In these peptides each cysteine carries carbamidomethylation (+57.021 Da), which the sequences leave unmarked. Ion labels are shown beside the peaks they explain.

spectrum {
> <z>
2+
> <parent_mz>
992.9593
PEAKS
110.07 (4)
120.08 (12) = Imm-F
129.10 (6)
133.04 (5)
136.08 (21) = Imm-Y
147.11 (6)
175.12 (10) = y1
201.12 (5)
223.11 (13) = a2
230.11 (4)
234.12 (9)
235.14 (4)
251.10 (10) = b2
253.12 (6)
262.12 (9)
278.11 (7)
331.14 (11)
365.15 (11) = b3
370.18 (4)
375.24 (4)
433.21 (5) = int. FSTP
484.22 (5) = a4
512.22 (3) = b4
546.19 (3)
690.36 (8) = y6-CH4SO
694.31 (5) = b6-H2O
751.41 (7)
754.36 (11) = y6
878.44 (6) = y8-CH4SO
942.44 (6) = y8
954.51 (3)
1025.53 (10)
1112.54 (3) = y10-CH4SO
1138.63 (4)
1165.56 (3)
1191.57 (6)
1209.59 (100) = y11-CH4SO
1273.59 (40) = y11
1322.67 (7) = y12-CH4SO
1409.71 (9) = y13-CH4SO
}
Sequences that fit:
* SYNFSLPSFSTPSFM(+15.99)TR [90%]
Calculated monoisotopic mass: 1983.9037 Da | Bond coverage: 7 of 16 | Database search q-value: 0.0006 | Measured neutral mass: 1983.904 Da

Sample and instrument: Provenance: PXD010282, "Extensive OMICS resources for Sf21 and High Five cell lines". The study's record names Spodoptera frugiperda and Trichoplusia ni. Sample conditions: strain: Sf21; material: cells; extract: tryptic peptides, high pH reversed-phase prefractionated; method: MaxQuant Andromeda peak list, HCD FTMS. The peptides come from proteins digested with trypsin. Where isotope peaks gave a fragment's charge, it was converted to its singly charged m/z.